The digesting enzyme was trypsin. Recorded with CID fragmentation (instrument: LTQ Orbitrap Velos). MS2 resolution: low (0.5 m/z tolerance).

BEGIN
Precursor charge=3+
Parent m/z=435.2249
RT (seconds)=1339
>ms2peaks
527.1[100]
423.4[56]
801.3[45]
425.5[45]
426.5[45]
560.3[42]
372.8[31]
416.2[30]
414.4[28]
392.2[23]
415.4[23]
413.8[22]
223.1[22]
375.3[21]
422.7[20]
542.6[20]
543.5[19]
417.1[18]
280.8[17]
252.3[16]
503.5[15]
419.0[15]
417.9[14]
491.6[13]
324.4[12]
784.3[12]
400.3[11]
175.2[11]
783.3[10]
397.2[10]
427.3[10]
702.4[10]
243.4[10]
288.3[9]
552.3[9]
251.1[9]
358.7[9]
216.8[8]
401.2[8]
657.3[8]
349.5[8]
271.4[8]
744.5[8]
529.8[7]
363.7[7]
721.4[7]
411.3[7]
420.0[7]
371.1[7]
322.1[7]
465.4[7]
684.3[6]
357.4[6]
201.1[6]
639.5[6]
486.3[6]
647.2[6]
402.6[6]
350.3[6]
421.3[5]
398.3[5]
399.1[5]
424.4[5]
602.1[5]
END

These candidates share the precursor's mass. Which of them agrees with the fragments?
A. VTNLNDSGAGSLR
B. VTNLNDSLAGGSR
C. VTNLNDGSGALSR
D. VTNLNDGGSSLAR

Answer: A
Matched b and y ions: 16 for A, 10 for B, 11 for C and 8 for D.

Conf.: 0.99
Peak annotations: 801.3: b8+; 560.3: y6+; 372.8: b7++; 375.3: y3+; 280.8: y6++; 252.3: y5++; 503.5: y5+; 324.4: y7++; 400.3: a4+; 175.2: y1+; 288.3: y2+; 552.3: y11++; 216.8: y4++; 657.3: b6+; 744.5: b7+; 411.3: b4-NH3+; 465.4: b10++; 201.1: b2+